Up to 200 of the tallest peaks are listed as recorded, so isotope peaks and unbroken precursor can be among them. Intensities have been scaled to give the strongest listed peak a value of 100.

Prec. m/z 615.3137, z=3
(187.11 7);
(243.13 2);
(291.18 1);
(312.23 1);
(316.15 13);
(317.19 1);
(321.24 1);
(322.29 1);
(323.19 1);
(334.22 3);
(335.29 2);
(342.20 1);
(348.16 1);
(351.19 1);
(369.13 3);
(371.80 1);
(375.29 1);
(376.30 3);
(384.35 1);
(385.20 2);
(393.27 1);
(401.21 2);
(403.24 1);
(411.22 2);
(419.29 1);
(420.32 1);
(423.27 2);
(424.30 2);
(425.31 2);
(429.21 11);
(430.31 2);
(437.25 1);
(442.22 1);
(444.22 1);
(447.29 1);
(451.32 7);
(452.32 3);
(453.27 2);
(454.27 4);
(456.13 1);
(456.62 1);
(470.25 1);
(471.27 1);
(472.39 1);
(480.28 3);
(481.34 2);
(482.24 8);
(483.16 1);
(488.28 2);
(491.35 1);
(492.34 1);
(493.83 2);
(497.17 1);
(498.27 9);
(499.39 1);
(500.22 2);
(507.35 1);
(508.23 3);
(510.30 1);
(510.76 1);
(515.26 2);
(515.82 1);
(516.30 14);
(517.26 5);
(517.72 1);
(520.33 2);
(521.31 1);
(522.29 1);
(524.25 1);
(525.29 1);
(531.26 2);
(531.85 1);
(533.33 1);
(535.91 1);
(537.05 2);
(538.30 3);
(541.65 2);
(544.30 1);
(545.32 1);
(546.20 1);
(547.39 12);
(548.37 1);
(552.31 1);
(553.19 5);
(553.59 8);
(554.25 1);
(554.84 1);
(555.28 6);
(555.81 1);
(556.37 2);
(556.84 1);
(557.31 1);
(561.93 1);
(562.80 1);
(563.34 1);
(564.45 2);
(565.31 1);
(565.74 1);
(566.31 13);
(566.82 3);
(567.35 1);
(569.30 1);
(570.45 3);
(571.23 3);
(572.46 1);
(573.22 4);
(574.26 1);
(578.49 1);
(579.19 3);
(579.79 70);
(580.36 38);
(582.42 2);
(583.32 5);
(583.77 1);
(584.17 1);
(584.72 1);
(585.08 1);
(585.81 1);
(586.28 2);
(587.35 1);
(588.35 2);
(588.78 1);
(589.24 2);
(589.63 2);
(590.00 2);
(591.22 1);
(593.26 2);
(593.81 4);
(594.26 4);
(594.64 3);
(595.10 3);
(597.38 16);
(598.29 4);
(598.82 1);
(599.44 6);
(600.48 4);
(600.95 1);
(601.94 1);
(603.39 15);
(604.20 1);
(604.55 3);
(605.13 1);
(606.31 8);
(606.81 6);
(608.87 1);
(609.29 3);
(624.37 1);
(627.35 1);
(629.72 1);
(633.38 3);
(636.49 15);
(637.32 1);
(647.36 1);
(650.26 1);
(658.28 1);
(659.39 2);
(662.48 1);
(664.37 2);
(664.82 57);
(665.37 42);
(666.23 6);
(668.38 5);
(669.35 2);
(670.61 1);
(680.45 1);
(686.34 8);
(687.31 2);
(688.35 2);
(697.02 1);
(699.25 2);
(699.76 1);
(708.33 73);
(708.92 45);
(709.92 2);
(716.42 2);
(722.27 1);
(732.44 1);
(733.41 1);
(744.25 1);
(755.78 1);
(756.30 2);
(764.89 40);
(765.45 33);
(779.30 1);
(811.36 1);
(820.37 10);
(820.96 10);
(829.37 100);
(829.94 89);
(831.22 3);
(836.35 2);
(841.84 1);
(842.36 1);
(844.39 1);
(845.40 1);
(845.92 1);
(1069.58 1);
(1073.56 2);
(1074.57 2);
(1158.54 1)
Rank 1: SVELSGLPSTSQQHFAR
Confidence: fairly high, 90%
Modified residues: none
Calculated mass: 1842.9224 Da
Matched intensity: 44%
Backbone bonds with an ion: 7 of 16
Source protein: Transcription regulator protein BACH2 (BACH2, Q9BYV9)
Location: 350-366
Order not fixed by the main ion series: S1-V2, P8-Q12, Q13-R17
Annotation:
187.11	b2
316.15	b3
411.22	b4-H2O
429.21	b4
430.31	b4 isotope
498.27	b5-H2O
499.39	b5-H2O isotope
516.30	b5
517.26	b5 isotope
547.39	y15-H2O^3
555.28	b6-H2O
573.22	b6
574.26	b6 isotope
579.79	y10^2
593.81	b12^2
636.49	y11^2
664.82	y12^2
668.38	b7-H2O
669.35	b7-H2O isotope
686.34	b7
687.31	b7 isotope
708.33	y13^2
764.89	y14^2
820.37	y15-H2O^2
829.37	y15^2

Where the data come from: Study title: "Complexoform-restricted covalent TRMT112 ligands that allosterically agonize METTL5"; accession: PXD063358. Sample: Homo sapiens. Sample details: strain: Ramos; material: cells; extract: streptavidin enrichment of probe-labelled proteins (protein-directed ABPP); method: TMT multiplex, MS3, Orbitrap; multiplexed conditions: DMSO or competitors FWG-1A, FWG-1B, FWG-2A, FWG-2B (50 µM, 3 h) followed by alkyne probes FWG-3A, FWG-3B, FWG-4A, FWG-4B (10 µM, 1 h); fraction: 05. Enzyme: trypsin. Fragmentation method: CID. MS2 resolution: low (0.5 m/z tolerance).